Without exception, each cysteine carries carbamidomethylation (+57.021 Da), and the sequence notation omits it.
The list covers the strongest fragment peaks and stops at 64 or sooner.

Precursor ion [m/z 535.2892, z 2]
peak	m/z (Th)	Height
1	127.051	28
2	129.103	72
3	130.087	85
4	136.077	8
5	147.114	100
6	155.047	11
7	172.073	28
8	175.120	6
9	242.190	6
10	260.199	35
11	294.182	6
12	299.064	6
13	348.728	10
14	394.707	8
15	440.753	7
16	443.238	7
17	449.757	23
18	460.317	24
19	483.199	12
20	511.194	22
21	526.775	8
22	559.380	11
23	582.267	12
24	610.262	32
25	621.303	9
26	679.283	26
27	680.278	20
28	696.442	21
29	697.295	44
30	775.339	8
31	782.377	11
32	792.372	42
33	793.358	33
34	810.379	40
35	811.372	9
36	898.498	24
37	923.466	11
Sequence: GNSDHVSIIK
ID confidence: almost certain, 99%
Modifications: none | Mass error: +7.0 ppm | Intensity explained: 86% | Order not fixed by the main ion series: G1-N2, S3-D4
What each peak is: 147.114 is y1+; 130.087 is y1-NH3+; 129.103 is y1-H2O+; 697.295 is b7+; 792.372 is b8-H2O+; 810.379 is b8+; 260.199 is y2+; 793.358 is b8-NH3+; 610.262 is b6+; 172.073 is b2+; 679.283 is b7-H2O+; 460.317 is y4+; 898.498 is y8+; 449.757 is y8++; 511.194 is b5+; 696.442 is y6+; 483.199 is a5+; 582.267 is a6+; 923.466 is b9+; 559.380 is y5+; 155.047 is b2-NH3+; 348.728 is y6++; 526.775 is precursor-NH3++; 440.753 is y8-H2O++; 242.190 is y2-H2O+

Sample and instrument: Sample source (organism): Arabidopsis thaliana. Sample details: strain: Col-0; genotype: wild type; material: seedlings (cotyledons); treatment: lincomycin; time: 6 days after sowing; extract: soluble protein fraction. Proteolysis was carried out with trypsin. Recorded on Q Exactive.